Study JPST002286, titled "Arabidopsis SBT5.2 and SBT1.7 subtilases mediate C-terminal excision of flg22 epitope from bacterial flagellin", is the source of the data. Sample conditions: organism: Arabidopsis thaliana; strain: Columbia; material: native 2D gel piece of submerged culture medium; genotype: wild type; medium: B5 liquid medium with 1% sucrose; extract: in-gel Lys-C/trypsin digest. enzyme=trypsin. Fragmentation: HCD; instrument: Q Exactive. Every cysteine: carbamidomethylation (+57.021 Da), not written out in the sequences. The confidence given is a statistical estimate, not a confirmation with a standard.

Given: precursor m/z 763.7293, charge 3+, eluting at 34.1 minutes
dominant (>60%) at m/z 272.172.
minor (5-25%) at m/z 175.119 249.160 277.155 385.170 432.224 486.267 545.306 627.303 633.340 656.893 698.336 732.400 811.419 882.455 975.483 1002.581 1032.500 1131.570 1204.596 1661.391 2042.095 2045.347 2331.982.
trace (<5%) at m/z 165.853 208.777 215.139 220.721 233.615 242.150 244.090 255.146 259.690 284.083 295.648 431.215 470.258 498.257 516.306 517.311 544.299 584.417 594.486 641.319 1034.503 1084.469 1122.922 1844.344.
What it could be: {"YIPATDIEAIAVGNEVFVDPR": "90%"}
Modifications: none
Elemental formula: C104H161N25O33
Monoisotopic mass: 2288.1689 Da
Backbone bonds with an ion: 9 of 20
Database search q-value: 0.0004
Observed mass: 2288.166 Da
Stretches of unproven order: Y1-I2, P3-A11, N14-E15, V18-D19
Interpreted peaks: y1 175.119; int(NE) 244.090; a2 249.160; y2-NH3 255.146; y2 272.172; b2 277.155; int(PATD) 385.170; y4 486.267; int(PATDI) 498.257; y5 633.340; y6 732.400; y8 975.483; y9 1032.500; y10 1131.570